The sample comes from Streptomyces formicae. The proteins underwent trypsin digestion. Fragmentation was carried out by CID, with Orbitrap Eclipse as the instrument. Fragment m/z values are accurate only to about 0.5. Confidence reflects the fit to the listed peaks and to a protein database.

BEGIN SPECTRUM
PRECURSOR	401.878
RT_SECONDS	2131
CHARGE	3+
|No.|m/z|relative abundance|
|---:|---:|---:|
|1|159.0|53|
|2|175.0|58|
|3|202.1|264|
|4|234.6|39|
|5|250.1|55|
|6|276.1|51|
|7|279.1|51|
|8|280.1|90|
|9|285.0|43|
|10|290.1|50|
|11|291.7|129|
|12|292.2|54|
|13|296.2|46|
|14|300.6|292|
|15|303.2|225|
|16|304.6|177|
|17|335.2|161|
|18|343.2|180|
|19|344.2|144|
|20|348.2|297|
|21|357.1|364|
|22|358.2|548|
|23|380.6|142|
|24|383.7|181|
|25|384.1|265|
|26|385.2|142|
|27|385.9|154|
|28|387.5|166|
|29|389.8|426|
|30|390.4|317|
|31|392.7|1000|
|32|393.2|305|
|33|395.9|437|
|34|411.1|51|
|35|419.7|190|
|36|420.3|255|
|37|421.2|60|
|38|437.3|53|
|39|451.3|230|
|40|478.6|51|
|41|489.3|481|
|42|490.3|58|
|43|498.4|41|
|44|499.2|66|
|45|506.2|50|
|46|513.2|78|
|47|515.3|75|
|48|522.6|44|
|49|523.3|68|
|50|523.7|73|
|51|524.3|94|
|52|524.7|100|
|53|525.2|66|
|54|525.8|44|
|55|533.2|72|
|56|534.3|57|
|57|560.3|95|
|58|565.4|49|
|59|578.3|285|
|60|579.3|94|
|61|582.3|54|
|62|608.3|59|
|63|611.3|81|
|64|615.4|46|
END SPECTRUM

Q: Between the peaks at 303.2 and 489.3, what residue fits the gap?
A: With a residue mass of 186.1, tryptophan (W) matches the gap of 186.1.

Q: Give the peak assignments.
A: {"159.0": "immonium W", "175.0": "y1", "303.2": "y3", "358.2": "b4^2", "395.9": "parent-H2O^3", "451.3": "b5^2", "489.3": "y4", "490.3": "y4+i", "560.3": "b3-H2O", "578.3": "b3", "579.3": "b3+i"}

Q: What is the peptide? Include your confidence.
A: [+304.2071]-SGEHWAGR
Assignment confidence: 0.90

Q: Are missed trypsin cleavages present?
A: The peptide contains none.

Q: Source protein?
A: CDP-alcohol phosphatidyltransferase family protein (J4032_14615, A0ABY3WKE2), residues 23 to 30; the same sequence is also encoded elsewhere (other genes: 1).